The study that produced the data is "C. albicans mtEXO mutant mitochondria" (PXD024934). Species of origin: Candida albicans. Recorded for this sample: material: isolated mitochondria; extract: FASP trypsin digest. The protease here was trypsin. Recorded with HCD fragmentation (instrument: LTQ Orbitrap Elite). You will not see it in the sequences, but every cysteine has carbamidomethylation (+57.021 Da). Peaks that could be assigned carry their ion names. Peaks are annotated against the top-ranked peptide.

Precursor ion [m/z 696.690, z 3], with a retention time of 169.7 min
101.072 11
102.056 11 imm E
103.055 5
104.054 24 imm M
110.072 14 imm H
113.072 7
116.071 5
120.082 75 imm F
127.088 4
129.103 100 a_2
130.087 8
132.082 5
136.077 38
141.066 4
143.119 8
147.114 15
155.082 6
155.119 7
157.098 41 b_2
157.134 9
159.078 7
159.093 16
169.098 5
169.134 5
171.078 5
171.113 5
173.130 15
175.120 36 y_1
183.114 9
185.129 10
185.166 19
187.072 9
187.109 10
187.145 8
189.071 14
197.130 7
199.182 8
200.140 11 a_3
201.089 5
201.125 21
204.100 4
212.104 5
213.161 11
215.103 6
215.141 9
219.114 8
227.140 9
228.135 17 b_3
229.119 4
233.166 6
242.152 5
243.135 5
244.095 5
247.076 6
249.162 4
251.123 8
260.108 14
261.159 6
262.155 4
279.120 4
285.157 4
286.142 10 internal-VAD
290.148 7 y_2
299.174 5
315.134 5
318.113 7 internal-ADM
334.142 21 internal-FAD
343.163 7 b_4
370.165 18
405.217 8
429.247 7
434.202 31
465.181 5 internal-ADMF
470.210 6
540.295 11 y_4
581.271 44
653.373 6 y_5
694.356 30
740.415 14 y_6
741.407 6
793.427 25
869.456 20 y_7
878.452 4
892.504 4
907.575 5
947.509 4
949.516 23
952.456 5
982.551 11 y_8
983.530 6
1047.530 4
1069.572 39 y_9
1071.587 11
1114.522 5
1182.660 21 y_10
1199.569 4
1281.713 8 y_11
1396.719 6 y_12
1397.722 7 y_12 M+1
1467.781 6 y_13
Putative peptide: GVADMFADVISIESLHLDR
Confidence: almost certain
Next best: none in contention
Modified residues: none; Formula: C91H146N24O30S; Matched intensity: 43%; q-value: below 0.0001; Species: Candida albicans